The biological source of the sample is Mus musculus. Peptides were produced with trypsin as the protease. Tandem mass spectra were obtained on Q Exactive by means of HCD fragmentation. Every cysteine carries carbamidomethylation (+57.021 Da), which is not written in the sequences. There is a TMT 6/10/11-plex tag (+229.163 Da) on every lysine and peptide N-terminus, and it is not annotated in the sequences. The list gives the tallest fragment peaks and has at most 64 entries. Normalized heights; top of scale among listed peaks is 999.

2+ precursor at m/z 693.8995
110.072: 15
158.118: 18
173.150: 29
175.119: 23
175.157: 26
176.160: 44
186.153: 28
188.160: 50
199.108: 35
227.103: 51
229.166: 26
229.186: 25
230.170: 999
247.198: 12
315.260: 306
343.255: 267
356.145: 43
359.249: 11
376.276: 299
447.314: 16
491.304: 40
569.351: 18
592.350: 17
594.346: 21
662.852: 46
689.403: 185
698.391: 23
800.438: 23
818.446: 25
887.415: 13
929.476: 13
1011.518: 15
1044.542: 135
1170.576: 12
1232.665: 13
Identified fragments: 199.108: int. PT, 227.103: int. PE, 230.170: cleaved tag, 315.260: a_1+, 343.255: b_1+, 356.145: int. PEE, 359.249: y_1-NH3+, 376.276: y_1+, 491.304: y_2+, 569.351: b_3+, 592.350: y_3+, 689.403: y_4+, 698.391: b_4+, 800.438: y_5-H2O+, 818.446: y_5+, 929.476: y_6-H2O+, 1011.518: b_7+, 1044.542: y_7+
ID: IPEEPTDK, 99%
Elemental formula: C56[13C]8H105N11[15N]2O20
Calculated mass: 1385.7808 Da
Mass error: +2.6 ppm
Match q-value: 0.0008
Source protein: Muscular LMNA-interacting protein (Mlip, Q5FW52)
Location: 53-60
Protein's organism: Mus musculus
Residues the ladder does not order: P2-E3